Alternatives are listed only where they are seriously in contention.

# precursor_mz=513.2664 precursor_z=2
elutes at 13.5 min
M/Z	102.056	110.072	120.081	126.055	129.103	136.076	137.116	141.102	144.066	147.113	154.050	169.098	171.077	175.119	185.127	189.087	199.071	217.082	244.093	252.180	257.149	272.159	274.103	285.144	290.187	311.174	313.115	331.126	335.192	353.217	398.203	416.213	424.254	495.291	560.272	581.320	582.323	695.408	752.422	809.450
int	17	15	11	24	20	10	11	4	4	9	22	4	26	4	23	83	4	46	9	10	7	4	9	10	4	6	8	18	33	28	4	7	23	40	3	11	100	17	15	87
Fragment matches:
| m/z | ion |
|---|---|
| 185.127 | y1 |
| 353.217 | y3 |
| 424.254 | y4 |
| 495.291 | y5 |
| 582.323 | y6 |
| 695.408 | y7 |
| 752.422 | y8 |
| 809.450 | y9 |
| 217.082 | b2 |
| 274.103 | b3 |
| 331.126 | b4 |
| 199.071 | b2-H2O |
| 313.115 | b4-H2O |
| 189.087 | a2 |
| 141.102 | int AP-CO |
| 169.098 | int AP |
| 244.093 | int EGG |
| 272.159 | int LSA |
| 311.174 | int AAPA |
| 102.056 | imm(E) |
Top candidate: SEGGLSAAPAR[+10.0083]
Match confidence: confident
Mods: a heavy SILAC label on R11; Molecular formula: C35[13C]6H70N10[15N]4O16; Monoisotopic mass: 1024.5177 Da; Mass error: +0.5 ppm; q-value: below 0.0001; Neutral mass: 1024.518 Da

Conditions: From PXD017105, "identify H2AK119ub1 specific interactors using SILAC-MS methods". The sample derives from Homo sapiens. Sample conditions: strain: HEK293T; material: nuclear extract pull-down; extract: mononucleosome pull-down, in-gel digest; bait: H2AK119ub1 mononucleosome and unmodified H2A mononucleosome mixed. Proteins were cut into peptides with trypsin. Acquisition details: instrument Q Exactive, fragmentation HCD.